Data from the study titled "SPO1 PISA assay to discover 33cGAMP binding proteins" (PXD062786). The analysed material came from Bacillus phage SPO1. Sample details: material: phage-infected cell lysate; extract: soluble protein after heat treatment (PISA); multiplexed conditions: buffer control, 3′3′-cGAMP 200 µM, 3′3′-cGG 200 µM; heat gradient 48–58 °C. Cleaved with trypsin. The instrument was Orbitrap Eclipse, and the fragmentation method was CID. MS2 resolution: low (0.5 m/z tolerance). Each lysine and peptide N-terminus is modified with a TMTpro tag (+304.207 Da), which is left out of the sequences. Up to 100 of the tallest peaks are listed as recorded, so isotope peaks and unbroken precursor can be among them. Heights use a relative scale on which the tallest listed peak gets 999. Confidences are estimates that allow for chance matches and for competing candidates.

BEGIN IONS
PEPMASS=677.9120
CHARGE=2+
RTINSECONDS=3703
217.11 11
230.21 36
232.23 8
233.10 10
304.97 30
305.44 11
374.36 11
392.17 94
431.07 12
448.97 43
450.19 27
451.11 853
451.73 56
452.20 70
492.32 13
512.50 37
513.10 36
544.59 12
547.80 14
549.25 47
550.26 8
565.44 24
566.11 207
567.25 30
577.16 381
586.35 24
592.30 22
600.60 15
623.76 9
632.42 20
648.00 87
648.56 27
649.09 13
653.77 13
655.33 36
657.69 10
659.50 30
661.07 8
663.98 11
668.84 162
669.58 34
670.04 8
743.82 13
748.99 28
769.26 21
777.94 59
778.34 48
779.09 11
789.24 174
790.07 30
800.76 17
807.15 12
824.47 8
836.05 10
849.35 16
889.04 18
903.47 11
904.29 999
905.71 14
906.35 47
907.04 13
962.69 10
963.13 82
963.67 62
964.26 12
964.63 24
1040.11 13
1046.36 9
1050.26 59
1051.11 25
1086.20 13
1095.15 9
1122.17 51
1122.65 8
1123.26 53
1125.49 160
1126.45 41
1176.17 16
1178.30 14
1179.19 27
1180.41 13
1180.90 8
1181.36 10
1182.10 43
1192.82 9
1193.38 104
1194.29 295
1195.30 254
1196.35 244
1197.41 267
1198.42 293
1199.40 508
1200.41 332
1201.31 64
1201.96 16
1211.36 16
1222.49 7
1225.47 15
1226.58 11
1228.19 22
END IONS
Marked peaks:
y1 +K: 451.11
y2 +D: 566.11
y4 +VL: 778.34
y5 +Q: 906.35
y6 +G: 963.13
b1 +S: 392.17
b2 +G: 448.97
b3 +Q: 577.16
b5 +VL: 789.24
b6 +D: 904.29
prec-H2O++: 668.84
y2 isotope: 567.25
b5 isotope: 790.07
Interpretation: SGQVLDK (80%)